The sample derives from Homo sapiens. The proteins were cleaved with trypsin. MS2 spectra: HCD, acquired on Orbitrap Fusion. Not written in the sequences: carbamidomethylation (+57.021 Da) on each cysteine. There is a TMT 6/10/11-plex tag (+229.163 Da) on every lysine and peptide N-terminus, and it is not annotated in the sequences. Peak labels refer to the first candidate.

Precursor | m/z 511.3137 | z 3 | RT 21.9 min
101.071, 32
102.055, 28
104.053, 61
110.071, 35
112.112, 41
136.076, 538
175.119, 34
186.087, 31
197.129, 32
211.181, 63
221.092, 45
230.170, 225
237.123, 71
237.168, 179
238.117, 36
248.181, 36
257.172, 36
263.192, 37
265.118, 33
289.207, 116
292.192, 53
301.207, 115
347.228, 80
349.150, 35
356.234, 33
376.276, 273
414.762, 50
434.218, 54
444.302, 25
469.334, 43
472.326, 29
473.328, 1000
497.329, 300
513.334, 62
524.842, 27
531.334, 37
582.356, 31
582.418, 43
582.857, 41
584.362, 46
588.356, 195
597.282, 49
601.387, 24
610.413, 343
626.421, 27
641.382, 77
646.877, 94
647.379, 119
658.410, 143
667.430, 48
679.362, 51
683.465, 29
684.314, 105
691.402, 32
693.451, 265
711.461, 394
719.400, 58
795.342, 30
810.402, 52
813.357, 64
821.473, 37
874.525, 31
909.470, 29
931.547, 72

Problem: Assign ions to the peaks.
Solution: 101.07 (immonium Q), 136.08 (immonium Y), 186.09 (int. GQ), 197.13 (int. PV), 221.09 (int. YG), 230.17 (intact tag), 237.12 (int. TY-CO), 237.17 (y2++), 265.12 (int. TY), 301.21 (b1), 349.15 (int. YGQ), 376.28 (y1), 469.33 (a3), 473.33 (y2), 497.33 (b3), 582.42 (a4), 584.36 (y3-NH3), 601.39 (y3), 610.41 (b4), 641.38 (y4-NH3), 658.41 (y4), 683.47 (a5), 693.45 (b5-H2O), 711.46 (b5), 821.47 (y5), 874.53 (b6), 931.55 (b7)

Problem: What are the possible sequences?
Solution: APVLTYGQPK
Probability correct: 99%
Apparently also in the isolation window: TLSGMESYCVR, 3+, precursor 511.25. Ions: 175.12 (y1), 434.22 (y3), 444.30 (b2), 531.33 (b3), 588.36 (b4), 597.28 (y4), 684.31 (y5), 719.40 (b5), 813.36 (y6)